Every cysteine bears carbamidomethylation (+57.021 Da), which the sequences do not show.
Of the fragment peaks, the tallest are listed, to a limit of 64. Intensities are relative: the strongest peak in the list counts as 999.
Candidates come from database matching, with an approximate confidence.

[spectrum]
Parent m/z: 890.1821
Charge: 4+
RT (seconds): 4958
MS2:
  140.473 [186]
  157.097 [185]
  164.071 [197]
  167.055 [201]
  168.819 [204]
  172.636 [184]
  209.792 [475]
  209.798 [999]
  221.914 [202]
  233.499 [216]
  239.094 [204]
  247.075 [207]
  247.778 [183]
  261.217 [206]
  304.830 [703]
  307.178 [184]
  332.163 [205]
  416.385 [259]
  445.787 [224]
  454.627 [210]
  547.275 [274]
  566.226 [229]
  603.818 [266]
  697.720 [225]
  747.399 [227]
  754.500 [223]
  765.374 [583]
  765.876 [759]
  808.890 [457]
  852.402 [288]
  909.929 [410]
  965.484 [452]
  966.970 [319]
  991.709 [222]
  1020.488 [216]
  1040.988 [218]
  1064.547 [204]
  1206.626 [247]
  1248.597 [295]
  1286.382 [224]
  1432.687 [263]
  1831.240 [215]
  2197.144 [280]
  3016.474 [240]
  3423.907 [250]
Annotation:
mz,ion
747.40,y6
1020.49,y9 +SAD
1248.60,y11 +DL
1432.69,y13 +PS
765.37,y14(2+) +P
808.89,y15(2+) +S
909.93,y17(2+) +AM
247.08,b2 +DM
852.40,b7
965.48,b8 +L
1206.63,b10 +QI
603.82,b10(2+)
332.16,a3
765.88,y14(2+) 13C
Suggested sequence: DMIQNHLLQILCM[Oxidation]IAMSPPSDLSADSIRDEK 0.85
PTMs: oxidation on M13
Intensity explained: 37%
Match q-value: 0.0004
Observed mass: 3556.699 Da

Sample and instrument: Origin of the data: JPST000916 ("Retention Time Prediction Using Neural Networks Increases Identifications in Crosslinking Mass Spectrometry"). The biological material was derived from Escherichia coli. The sample: strain: K-12 BW25113; material: cell lysate (soluble high molecular weight proteome); treatment: crosslinked with disuccinimidyl suberate; extract: SEC fractions pooled, SCX and hSAX fractionation; fraction: SCX 18, hSAX 10. Enzyme used for proteolysis: trypsin. Tandem mass spectra were obtained on Q Exactive.